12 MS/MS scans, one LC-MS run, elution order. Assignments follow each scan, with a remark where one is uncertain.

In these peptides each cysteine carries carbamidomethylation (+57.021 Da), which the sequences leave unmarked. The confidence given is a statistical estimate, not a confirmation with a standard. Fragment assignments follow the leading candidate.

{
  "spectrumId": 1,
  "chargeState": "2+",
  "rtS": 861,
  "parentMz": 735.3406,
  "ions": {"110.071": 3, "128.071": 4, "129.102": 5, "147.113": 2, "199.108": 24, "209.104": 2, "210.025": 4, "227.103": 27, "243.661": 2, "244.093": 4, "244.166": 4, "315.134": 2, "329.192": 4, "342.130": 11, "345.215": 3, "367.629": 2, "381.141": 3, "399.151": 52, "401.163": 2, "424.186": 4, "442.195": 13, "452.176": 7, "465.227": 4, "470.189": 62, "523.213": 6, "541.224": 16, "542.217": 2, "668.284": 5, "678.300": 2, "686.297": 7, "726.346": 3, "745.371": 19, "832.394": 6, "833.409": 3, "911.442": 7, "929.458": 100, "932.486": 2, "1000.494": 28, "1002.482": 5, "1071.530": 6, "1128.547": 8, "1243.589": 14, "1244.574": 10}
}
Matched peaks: 929.458 -> y9; 470.189 -> b5; 399.151 -> b4; 1000.494 -> y10; 227.103 -> b2; 199.108 -> a2; 745.371 -> y7; 541.224 -> b6; 1243.589 -> y13; 442.195 -> a5; 342.130 -> b3; 1128.547 -> y12; 911.442 -> y9-18; 452.176 -> b5-18; 1071.530 -> y11; 832.394 -> y8; 523.213 -> b6-18; 129.102 -> y1-18; 244.166 -> y2; 465.227 -> y9(2+); 244.093 -> int. DGA; 381.141 -> b4-18; 345.215 -> y3; 147.113 -> y1; 678.300 -> y14-17(2+)
Top candidate: [Delta:H(2)C(2)]-AEDGAAPSPSSETPK
Probability: 80%

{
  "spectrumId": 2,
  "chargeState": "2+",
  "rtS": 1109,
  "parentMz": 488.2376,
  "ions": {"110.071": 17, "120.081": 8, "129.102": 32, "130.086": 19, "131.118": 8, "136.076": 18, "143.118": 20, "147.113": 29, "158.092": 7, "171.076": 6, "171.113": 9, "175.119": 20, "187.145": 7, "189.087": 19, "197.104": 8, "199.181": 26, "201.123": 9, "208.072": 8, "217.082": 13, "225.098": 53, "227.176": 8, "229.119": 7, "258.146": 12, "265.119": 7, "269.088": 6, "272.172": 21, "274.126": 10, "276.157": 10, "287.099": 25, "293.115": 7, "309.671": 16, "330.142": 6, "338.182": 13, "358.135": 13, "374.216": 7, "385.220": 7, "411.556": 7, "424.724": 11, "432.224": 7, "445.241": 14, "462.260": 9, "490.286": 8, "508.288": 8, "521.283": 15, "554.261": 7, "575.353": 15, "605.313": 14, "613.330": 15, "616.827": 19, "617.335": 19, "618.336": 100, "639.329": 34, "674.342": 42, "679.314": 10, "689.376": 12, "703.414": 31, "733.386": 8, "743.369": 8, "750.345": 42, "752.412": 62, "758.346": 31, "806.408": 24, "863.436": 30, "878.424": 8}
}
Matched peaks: 618.336 -> y5; 287.099 -> b3; 175.119 -> y1; 309.671 -> y5(2+); 521.283 -> y4; 358.135 -> b4; 689.376 -> y6; 120.081 -> immonium F; 374.216 -> y3; 158.092 -> y1-17; 269.088 -> b3-18; 330.142 -> a4
Top candidate: N[Deamidated]GNAPFAQR
Probability: 95%
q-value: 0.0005; Protein's organism: Mus musculus; Order taken from the database: N1-N3, A7-Q8

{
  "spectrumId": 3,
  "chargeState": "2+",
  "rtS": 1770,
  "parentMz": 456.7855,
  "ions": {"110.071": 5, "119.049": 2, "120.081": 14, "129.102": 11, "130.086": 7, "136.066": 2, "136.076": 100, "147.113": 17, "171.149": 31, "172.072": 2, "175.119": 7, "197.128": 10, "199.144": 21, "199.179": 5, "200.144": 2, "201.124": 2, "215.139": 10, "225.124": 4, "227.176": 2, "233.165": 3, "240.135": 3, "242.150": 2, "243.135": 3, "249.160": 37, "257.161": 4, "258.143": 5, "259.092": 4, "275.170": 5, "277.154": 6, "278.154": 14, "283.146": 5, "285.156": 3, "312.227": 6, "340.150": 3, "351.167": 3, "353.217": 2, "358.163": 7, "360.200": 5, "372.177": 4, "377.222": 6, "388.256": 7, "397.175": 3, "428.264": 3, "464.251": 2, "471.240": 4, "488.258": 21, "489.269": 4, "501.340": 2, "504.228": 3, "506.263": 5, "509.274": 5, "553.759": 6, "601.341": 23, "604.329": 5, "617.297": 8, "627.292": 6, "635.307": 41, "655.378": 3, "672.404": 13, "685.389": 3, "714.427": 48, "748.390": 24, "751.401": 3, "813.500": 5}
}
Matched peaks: 714.427 -> y6; 171.149 -> a2; 601.341 -> y5; 199.144 -> b2; 488.258 -> y4; 175.119 -> y1; 312.227 -> b3; 360.200 -> y3; 813.500 -> y7
Top candidate: VVLLQANR
Probability: 99%
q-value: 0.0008; Protein's organism: Mus musculus; Order taken from the database: A6-N7

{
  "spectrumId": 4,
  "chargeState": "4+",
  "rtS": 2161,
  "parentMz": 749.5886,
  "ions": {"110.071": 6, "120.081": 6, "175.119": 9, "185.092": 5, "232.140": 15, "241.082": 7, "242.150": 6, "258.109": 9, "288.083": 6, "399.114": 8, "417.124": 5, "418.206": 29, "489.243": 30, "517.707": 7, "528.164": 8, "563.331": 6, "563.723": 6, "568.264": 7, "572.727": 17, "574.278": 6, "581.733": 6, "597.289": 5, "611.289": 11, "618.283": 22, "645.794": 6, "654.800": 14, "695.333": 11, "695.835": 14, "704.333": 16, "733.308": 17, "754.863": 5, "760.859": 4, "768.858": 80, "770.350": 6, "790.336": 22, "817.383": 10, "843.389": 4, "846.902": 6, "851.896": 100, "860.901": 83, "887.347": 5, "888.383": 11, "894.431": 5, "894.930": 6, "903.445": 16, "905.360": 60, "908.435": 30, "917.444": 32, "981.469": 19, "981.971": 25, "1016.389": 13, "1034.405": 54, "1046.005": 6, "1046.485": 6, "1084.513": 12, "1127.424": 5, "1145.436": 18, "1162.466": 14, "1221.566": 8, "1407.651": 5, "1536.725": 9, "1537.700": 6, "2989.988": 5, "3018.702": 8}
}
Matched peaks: 851.896 -> b15-18(2+); 860.901 -> b15(2+); 768.858 -> b13(2+); 905.360 -> y9; 1034.405 -> y10; 917.444 -> b16(2+); 908.435 -> b16-18(2+); 489.243 -> y5; 418.206 -> y4; 981.971 -> b17(2+) isotope; 618.283 -> y6; 790.336 -> y8; 981.469 -> b17(2+); 1145.436 -> y11-17; 733.308 -> y7; 572.727 -> y11-18(2+); 704.333 -> b12(2+); 232.140 -> y2; 654.800 -> b11(2+); 695.835 -> b12-17(2+); 1162.466 -> y11; 1016.389 -> y10-18; 1084.513 -> b9; 888.383 -> b7; 611.289 -> b10(2+); 695.333 -> b12-18(2+); 817.383 -> b14(2+); 1536.725 -> b13; 258.109 -> int. QE; 175.119 -> y1; 1221.566 -> b10; 517.707 -> y10(2+); 242.150 -> int. IQ; 645.794 -> b11-18(2+); 1046.005 -> b18(2+); 110.071 -> immonium H; 574.278 -> b15(3+); 288.083 -> int. N[Deamidated]GD; 581.733 -> y11(2+); 120.081 -> immonium F; 185.092 -> int. PS; 417.124 -> int. EN[Deamidated]GD; 1407.651 -> b12; 887.347 -> y9-18
Top candidate: FPDREENPVHSVEPSIQEN[Deamidated]GDEAGEGR
Probability: 40%

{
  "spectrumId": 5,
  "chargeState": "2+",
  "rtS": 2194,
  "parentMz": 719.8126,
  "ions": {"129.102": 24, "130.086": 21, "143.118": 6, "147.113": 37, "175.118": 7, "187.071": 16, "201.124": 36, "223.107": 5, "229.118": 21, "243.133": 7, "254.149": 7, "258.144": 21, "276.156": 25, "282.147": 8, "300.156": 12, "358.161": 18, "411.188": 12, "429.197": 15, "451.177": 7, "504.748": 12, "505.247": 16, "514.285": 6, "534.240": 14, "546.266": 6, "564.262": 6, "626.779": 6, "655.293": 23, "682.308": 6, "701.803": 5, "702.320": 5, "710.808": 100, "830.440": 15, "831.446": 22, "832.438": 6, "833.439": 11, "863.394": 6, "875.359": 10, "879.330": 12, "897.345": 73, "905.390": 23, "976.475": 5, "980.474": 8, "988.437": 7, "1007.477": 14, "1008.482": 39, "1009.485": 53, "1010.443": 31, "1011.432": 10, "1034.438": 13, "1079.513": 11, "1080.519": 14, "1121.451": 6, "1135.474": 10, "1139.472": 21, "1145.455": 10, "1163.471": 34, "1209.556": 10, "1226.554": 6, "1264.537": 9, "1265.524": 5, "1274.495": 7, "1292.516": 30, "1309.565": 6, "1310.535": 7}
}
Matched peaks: no assignments
Top candidate: unidentified

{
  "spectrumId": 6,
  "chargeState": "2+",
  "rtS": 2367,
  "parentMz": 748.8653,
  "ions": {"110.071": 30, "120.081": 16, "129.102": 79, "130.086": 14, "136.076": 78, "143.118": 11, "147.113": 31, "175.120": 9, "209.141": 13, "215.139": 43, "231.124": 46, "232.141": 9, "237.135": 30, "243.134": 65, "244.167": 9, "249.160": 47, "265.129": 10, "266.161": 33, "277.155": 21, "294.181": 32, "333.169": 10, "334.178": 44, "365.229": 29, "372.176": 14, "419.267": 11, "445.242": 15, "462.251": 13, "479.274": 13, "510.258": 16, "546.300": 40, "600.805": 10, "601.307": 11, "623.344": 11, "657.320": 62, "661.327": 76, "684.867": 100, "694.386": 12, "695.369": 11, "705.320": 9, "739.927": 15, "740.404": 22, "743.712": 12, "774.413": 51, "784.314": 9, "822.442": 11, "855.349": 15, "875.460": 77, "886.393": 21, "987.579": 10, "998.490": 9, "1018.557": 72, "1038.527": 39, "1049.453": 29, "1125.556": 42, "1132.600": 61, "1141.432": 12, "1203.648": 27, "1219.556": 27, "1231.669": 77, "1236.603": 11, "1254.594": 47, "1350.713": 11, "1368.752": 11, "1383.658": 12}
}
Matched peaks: 136.076 -> immonium Y; 875.460 -> y8; 661.327 -> y6; 243.134 -> b2; 774.413 -> y7; 1254.594 -> y11; 215.139 -> a2; 1125.556 -> y10; 546.300 -> y5; 1038.527 -> y9; 372.176 -> b3; 1383.658 -> y12; 1236.603 -> y11-18; 705.320 -> b6-18; 175.120 -> y1; 232.141 -> y2
Top candidate: IEESYTLN[Deamidated]SNLGR
Probability: 98%
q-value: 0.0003; Protein's organism: Mus musculus; Order taken from the database: S9-L11

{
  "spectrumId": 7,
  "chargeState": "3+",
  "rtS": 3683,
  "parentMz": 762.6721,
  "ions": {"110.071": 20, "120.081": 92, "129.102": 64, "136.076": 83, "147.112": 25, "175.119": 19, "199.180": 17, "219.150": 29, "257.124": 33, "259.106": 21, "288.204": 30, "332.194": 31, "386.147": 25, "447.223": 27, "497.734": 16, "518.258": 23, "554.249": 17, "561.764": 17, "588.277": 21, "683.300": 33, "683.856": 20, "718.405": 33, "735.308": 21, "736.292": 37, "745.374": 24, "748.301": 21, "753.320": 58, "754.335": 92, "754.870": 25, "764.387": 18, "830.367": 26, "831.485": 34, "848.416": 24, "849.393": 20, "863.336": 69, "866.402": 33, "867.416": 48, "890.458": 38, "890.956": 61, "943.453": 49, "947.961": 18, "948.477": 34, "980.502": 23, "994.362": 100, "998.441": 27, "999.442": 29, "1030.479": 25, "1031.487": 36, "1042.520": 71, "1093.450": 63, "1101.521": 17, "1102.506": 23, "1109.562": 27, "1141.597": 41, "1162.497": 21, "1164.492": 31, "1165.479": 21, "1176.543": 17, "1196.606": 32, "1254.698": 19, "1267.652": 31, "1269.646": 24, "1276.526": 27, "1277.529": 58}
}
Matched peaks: 994.362 -> y9; 120.081 -> immonium F; 136.076 -> immonium Y; 863.336 -> y8; 129.102 -> y1-18; 1093.450 -> y10; 753.320 -> b6; 736.292 -> b6-17; 866.402 -> b7; 332.194 -> y3; 1164.492 -> y11; 447.223 -> y4; 147.112 -> y1; 518.258 -> y5; 748.301 -> y7; 259.106 -> b2-17; 735.308 -> b6-18; 849.393 -> b7-17; 1176.543 -> b10-17
Top candidate: QFYDQALQQAVMDDDAN[Deamidated]NAK
Probability: 95%
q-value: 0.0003; Protein's organism: Mus musculus; Order taken from the database: Q1-A6, N18-A19

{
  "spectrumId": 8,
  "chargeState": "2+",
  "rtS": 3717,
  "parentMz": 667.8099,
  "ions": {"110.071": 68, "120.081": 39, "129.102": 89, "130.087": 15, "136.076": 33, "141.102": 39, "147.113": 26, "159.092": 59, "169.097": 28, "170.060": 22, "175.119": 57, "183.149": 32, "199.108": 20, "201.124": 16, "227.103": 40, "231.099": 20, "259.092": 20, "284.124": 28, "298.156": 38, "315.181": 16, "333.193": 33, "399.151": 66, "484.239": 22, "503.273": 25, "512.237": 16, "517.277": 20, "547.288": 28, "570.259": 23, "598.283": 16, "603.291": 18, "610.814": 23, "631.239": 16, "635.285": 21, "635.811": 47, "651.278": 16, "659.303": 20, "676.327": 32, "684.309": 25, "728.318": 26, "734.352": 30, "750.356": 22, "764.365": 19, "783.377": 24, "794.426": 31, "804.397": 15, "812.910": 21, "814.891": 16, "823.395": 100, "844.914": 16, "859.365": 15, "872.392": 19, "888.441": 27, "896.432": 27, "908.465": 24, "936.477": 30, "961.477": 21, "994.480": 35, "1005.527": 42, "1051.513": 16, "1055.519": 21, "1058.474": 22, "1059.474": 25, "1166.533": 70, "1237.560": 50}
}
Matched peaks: 823.395 -> y7; 1166.533 -> y10; 399.151 -> b4; 175.119 -> y1; 1237.560 -> y11; 120.081 -> immonium F; 141.102 -> a2; 676.327 -> y6; 936.477 -> y8; 169.097 -> b2; 284.124 -> b3; 547.288 -> y5; 484.239 -> a5; 659.303 -> b6; 1051.513 -> y9; 512.237 -> b5
Top candidate: PADDIFESIGDR
Probability: 90%
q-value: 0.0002; Protein's organism: Mus musculus; Order taken from the database: S8-D11

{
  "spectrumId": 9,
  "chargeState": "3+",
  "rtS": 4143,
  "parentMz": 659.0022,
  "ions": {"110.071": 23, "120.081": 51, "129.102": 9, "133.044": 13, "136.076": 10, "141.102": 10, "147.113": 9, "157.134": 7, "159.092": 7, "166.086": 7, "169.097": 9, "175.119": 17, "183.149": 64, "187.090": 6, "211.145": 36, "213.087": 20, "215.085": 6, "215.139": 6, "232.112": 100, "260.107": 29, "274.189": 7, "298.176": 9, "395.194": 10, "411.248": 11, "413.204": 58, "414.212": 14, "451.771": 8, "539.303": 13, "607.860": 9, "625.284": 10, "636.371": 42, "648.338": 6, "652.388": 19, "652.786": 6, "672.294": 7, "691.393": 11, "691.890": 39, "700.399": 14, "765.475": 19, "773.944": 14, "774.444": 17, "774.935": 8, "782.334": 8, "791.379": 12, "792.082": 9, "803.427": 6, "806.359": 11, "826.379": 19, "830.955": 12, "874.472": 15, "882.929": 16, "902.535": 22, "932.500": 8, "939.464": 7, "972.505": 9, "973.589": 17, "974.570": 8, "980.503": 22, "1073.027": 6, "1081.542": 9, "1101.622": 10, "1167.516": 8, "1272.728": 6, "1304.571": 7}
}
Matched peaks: 183.149 -> a2; 120.081 -> immonium F; 211.145 -> b2; 110.071 -> immonium H; 826.379 -> y14(2+); 882.929 -> y15(2+); 414.212 -> int. LYH; 806.359 -> y7; 136.076 -> immonium Y; 129.102 -> y1-18; 147.113 -> y1; 1167.516 -> y10; 939.464 -> y16(2+); 1304.571 -> y11; 652.786 -> y11(2+)
Top candidate: PLIALYHDFVSDEEAQK
Probability: 65%

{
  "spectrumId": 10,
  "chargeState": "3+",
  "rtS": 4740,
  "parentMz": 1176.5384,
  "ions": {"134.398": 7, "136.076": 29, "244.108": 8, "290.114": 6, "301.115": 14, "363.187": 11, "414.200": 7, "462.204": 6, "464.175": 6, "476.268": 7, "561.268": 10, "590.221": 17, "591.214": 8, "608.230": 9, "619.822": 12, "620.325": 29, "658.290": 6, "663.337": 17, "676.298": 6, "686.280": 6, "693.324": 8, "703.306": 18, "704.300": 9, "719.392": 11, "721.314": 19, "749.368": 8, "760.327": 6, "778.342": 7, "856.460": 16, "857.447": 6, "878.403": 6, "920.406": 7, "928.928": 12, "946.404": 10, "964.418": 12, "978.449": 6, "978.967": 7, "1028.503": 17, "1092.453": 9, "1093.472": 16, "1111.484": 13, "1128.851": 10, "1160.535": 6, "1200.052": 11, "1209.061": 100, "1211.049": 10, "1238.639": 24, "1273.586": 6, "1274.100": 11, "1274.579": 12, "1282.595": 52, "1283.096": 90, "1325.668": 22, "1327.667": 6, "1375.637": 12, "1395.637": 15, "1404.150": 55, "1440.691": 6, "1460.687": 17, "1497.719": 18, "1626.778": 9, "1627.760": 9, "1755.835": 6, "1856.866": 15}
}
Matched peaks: 1209.061 -> y23(2+); 1283.096 -> y24(2+) isotope; 1404.150 -> y26(2+); 1282.595 -> y24(2+); 620.325 -> y6; 136.076 -> immonium Y; 1238.639 -> y12; 1325.668 -> y13; 721.314 -> b7; 1497.719 -> y15; 703.306 -> b7-18; 1028.503 -> y10; 590.221 -> b6-18; 663.337 -> y13(2+); 1460.687 -> y27(2+); 1093.472 -> b10-18; 856.460 -> y8; 1856.866 -> y18; 1395.637 -> y26-17(2+); 301.115 -> int. N[Deamidated]GQ; 1111.484 -> b10; 619.822 -> y12(2+); 1375.637 -> y25(2+); 964.418 -> b9; 928.928 -> y18(2+); 1200.052 -> y23-18(2+); 719.392 -> y7; 363.187 -> y3; 946.404 -> b9-18; 561.268 -> int. PSNYV; 1626.778 -> y16; 608.230 -> b6; 591.214 -> b6-17; 244.108 -> int. GW; 749.368 -> y15(2+); 693.324 -> a7; 414.200 -> int. N[Deamidated]GQI; 920.406 -> y18-17(2+); 778.342 -> b8; 476.268 -> y4; 878.403 -> y17(2+); 760.327 -> b8-18; 464.175 -> int. YN[Deamidated]GQ; 290.114 -> b3-18; 1273.586 -> y24-18(2+); 1160.535 -> y22(2+); 1440.691 -> y14
Top candidate: GSYN[Deamidated]GQIGWFPSNYVTEEGDSPLGDHVGSLSEK
Probability: 95%
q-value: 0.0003; Protein's organism: Mus musculus; Order taken from the database: G1-Q6, S12-V15, P22-L23, G24-D25, G28-S29, S31-K33

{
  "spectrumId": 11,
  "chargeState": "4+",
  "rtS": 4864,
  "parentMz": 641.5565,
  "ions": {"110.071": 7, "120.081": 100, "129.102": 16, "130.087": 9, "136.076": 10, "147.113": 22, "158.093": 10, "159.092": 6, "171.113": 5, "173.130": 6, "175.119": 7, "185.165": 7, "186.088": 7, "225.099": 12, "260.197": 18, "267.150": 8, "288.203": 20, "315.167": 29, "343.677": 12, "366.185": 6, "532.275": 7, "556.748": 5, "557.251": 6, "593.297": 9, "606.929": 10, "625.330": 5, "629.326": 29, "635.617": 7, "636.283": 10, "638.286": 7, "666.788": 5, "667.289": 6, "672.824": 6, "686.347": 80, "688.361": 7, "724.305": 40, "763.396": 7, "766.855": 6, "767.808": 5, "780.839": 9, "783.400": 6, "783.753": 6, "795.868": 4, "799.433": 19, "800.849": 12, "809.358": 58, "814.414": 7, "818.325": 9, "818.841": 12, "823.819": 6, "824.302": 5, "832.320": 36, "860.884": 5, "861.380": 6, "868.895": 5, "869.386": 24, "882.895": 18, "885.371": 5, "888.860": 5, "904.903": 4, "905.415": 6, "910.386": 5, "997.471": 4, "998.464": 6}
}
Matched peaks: 120.081 -> immonium F; 686.347 -> y6; 809.358 -> b14(2+); 724.305 -> b12(2+); 629.326 -> y5; 315.167 -> y5(2+); 288.203 -> y2; 799.433 -> y7; 882.895 -> b15(2+); 225.099 -> b2; 343.677 -> y6(2+); 800.849 -> b14-17(2+); 158.093 -> y1-17; 136.076 -> immonium Y; 780.839 -> b13(2+); 638.286 -> b10(2+); 175.119 -> y1; 110.071 -> immonium H; 532.275 -> y4; 557.251 -> b9(2+) isotope; 667.289 -> b11(2+) isotope; 556.748 -> b9(2+); 666.788 -> b11(2+); 885.371 -> b7; 171.113 -> int. LG
Top candidate: SHDFNFHINYGDLGFLGPEDLR
Probability: 99%
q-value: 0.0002; Protein's organism: Mus musculus; Order taken from the database: S1-H2, D3-H7, I8-N9, E19-D20

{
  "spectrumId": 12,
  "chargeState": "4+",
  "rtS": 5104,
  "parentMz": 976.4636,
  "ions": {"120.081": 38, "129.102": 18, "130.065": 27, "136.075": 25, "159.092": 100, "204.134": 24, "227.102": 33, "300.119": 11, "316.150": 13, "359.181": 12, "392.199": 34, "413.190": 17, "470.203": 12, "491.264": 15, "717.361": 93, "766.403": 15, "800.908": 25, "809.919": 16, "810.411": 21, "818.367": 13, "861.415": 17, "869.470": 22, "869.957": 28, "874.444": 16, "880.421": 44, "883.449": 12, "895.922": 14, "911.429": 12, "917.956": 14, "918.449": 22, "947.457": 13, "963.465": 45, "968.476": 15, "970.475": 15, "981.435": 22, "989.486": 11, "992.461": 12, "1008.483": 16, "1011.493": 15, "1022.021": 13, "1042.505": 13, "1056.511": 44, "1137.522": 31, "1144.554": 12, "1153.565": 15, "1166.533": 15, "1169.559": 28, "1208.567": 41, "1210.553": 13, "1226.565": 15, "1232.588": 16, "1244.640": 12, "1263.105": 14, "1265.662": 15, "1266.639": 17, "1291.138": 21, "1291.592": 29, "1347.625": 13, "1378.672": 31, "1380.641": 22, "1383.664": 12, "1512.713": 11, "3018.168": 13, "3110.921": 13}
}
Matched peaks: 159.092 -> immonium W; 717.361 -> y7; 963.465 -> b17(2+); 880.421 -> y8; 1056.511 -> b18(2+); 1208.567 -> y11; 120.081 -> immonium F; 392.199 -> y4; 227.102 -> int. PE; 1137.522 -> y10; 1378.672 -> y13; 1169.559 -> b20(2+); 136.075 -> immonium Y; 800.908 -> b15-18(2+); 204.134 -> y2; 129.102 -> y1-18; 1008.483 -> y9; 874.444 -> b16-18(2+); 809.919 -> b15(2+); 766.403 -> b14(2+); 491.264 -> y5; 895.922 -> y16(2+); 1347.625 -> b23(2+); 883.449 -> b16(2+); 470.203 -> int. PEWG; 359.181 -> y7(2+)
Top candidate: KFVQSGSHLLFSAESFCWPEWGLAEQYPEVGMGK with an M+1 precursor
Probability: 90%
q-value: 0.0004; Protein's organism: Mus musculus; Order taken from the database: K1-E14, P19-E20, G22-L23, P28-E29, G31-M32, G33-K34

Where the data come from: Sample from Mus musculus. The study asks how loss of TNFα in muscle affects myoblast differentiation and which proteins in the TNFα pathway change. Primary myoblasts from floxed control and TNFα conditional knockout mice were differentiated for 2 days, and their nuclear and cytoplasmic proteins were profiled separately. Recorded for this sample: material: primary myoblasts; genotype: floxed control (Tnf flox); time: 2 days differentiation; extract: cytoplasmic protein fraction. Peptides were generated by digestion with trypsin. Instrument: Orbitrap Exploris 480 (fragmentation by HCD).